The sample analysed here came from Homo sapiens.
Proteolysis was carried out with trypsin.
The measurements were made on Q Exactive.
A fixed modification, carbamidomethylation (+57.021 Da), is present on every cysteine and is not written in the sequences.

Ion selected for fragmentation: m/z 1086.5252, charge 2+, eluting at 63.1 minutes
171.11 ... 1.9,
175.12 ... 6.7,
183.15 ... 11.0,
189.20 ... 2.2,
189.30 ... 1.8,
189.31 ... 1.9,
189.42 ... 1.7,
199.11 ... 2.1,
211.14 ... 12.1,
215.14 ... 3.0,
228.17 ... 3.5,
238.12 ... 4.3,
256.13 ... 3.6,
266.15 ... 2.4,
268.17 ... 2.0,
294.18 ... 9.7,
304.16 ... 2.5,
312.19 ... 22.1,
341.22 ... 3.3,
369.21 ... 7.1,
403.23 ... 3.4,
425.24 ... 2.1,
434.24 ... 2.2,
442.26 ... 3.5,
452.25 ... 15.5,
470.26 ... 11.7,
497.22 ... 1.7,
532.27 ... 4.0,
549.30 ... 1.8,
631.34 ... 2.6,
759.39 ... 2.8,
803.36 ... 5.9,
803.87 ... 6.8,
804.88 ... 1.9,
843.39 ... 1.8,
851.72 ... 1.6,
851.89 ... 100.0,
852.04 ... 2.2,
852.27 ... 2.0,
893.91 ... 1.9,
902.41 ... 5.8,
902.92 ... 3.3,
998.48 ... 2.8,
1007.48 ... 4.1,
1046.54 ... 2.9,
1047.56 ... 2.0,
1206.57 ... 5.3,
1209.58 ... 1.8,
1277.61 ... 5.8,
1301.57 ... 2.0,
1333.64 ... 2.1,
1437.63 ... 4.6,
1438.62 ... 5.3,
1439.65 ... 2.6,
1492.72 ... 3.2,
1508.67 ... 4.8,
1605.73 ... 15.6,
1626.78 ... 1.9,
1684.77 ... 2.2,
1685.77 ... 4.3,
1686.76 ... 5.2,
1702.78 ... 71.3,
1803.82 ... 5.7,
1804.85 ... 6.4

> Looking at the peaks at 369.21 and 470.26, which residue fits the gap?
That is a gap of 101.05, so it matches threonine (T) (residue mass 101.05).

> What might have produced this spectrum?
GTPLTPPACACSSLQVEVER
Assignment confidence: 99%

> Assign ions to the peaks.
m/z 175.12: y(1)
m/z 304.16: y(2)
m/z 403.23: y(3)
m/z 532.27: y(4)
m/z 631.34: y(5)
m/z 759.39: y(6)
m/z 1046.54: y(9)
m/z 1206.57: y(10)
m/z 1277.61: y(11)
m/z 1437.63: y(12)
m/z 1508.67: y(13)
m/z 1605.73: y(14)
m/z 803.36: y(14)++
m/z 1702.78: y(15)
m/z 851.89: y(15)++
m/z 1803.82: y(16)
m/z 902.41: y(16)++
m/z 1007.48: y(18)++
m/z 256.13: b(3)
m/z 369.21: b(4)
m/z 470.26: b(5)
m/z 1684.77: y(15)-H2O
m/z 1685.77: y(15)-NH3
m/z 843.39: y(15)-NH3++
m/z 893.91: y(16)-NH3++
m/z 998.48: y(18)-H2O++
m/z 238.12: b(3)-H2O
m/z 452.25: b(5)-H2O
m/z 549.30: b(6)-H2O
m/z 341.22: a(4)
m/z 442.26: a(5)
m/z 171.11: TP-CO internal
m/z 183.15: PL-CO internal
m/z 199.11: TP internal
m/z 211.14: PL internal
m/z 215.14: LT internal
m/z 266.15: PPA internal
m/z 294.18: TPL-H2O internal
m/z 312.19: TPL internal
m/z 497.22: PPACA internal
m/z 803.87: y(14)++ M+1
m/z 1438.62: y(12) M+1
m/z 1686.76: y(15)-NH3 M+1

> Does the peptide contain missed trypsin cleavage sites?
Zero missed sites.

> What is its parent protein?
Serine/threonine-protein kinase Nek9 (NEK9, Q8TD19), residues 882 to 901.

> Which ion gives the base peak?
m/z 851.89 is labelled y(15)++, which refers to the last 15 residues (PPACACSSLQVEVER), charge 2+.

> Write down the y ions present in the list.
y1, y2, y3, y4, y5, y6, y9, y10, y11, y12, y13, y14, y15, y16 and y18.